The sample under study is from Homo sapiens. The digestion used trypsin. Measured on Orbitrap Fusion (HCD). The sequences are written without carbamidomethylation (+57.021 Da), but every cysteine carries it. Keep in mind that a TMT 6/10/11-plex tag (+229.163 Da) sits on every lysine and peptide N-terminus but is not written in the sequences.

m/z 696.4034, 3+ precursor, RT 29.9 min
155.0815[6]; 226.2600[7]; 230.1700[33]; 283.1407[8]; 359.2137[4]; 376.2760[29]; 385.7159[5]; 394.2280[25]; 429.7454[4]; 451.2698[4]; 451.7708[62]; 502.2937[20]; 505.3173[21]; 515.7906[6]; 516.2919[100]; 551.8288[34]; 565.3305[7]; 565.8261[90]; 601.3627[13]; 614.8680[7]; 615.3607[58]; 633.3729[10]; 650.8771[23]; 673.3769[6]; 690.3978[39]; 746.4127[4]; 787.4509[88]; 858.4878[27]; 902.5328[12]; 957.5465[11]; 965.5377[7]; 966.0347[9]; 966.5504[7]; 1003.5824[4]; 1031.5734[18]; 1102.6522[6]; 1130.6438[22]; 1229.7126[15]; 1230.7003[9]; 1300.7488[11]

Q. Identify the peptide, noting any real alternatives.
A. EKADEVVAPGQEK - near certain

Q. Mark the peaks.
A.
* 376.2760 = y1
* 505.3173 = y2
* 633.3729 = y3
* 690.3978 = y4
* 787.4509 = y5
* 394.2280 = y5++
* 858.4878 = y6
* 429.7454 = y6++
* 957.5465 = y7
* 359.2137 = b1
* 902.5328 = b4
* 451.7708 = b4++
* 1031.5734 = b5
* 516.2919 = b5++
* 1130.6438 = b6
* 565.8261 = b6++
* 1229.7126 = b7
* 615.3607 = b7++
* 1300.7488 = b8
* 650.8771 = b8++
* 673.3769 = y4-NH3
* 385.7159 = y5-NH3++
* 1003.5824 = a5
* 1102.6522 = a6
* 155.0815 = int(PG)
* 283.1407 = int(PGQ)
* 230.1700 = whole tag

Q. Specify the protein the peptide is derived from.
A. Probable ATP-dependent RNA helicase DHX37 (DHX37, Q8IY37), residues 130 to 142.

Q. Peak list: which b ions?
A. b1, b4, b5, b6, b7 and b8.